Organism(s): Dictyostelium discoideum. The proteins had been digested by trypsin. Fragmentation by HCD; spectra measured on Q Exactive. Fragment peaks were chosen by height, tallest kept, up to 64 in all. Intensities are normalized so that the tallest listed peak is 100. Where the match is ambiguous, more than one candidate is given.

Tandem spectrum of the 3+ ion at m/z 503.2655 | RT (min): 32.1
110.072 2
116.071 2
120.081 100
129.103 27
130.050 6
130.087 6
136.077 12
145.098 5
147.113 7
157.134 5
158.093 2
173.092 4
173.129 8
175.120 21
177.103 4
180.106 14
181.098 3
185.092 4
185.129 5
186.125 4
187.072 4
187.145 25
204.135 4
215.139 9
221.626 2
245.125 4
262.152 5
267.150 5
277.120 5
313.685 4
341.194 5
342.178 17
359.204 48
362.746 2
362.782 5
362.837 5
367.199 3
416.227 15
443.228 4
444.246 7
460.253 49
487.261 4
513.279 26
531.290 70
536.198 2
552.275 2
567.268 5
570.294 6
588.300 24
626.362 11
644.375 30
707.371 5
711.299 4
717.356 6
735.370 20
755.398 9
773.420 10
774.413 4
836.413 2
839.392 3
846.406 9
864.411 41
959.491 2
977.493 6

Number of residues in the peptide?
It has 14 residues.

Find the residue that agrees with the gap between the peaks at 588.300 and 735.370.
The two peaks differ by 147.070; this matches phenylalanine (F), residue mass 147.068.

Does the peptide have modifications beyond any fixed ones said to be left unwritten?
No, nothing to report.

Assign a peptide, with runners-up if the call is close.
KTVDSGFELATPSR
Confidence: 99%

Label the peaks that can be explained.
  120.08 Imm-F
  145.10 internal AT-CO
  157.13 internal LA-CO
  158.09 y1-NH3+
  173.09 internal AT
  175.12 y1+
  180.11 y3++
  185.09 internal PS
  185.13 internal LA
  221.63 y4-H2O++
  245.13 y2-NH3+
  262.15 y2+
  277.12 internal FE
  313.69 y6-H2O++
  341.19 y3-H2O+
  342.18 y3-NH3+
  359.20 y3+
  443.23 y4-NH3+
  444.25 b4+
  460.25 y4+
  513.28 y5-H2O+
  531.29 y5+
  570.29 b6-H2O+
  588.30 b6+
  626.36 y6-H2O+
  644.38 y6+
  707.37 a7+
  717.36 b7-H2O+
  735.37 b7+
  773.42 y7+
  836.41 a8+
  846.41 b8-H2O+
  864.41 b8+
  959.49 b9-H2O+
  977.49 b9+